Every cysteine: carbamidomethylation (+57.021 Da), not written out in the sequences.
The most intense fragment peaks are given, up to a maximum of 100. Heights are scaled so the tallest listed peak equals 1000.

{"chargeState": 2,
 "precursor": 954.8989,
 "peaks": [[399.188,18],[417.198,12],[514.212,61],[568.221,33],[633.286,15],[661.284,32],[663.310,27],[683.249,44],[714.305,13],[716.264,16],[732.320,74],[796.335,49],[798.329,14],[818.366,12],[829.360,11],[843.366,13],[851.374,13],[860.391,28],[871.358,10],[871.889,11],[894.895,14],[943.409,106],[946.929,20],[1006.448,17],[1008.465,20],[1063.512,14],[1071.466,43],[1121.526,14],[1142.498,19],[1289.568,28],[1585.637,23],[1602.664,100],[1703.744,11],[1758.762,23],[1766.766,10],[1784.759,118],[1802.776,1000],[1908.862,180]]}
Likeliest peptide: FSFFTWSYTCQFCK
Est. probability: 0.60
Measured neutral mass: 1907.783 Da
Interpreted peaks: {"y6": 843.37, "b12": 1602.66, "y12-NH3 2+": 829.36, "b12-NH3": 1585.64}

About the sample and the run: The analysed material came from Mus musculus. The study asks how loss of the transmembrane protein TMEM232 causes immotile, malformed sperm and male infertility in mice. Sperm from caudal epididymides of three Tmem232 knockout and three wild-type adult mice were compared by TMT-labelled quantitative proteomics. Recorded for this sample: material: sperm from caudal epididymis; time: 8 weeks old; multiplexed genotypes: Tmem232 knockout and wild type. Enzyme used for proteolysis: trypsin. The data come from timsTOF Pro. Charge deconvolution was applied to those fragments whose charge was readable.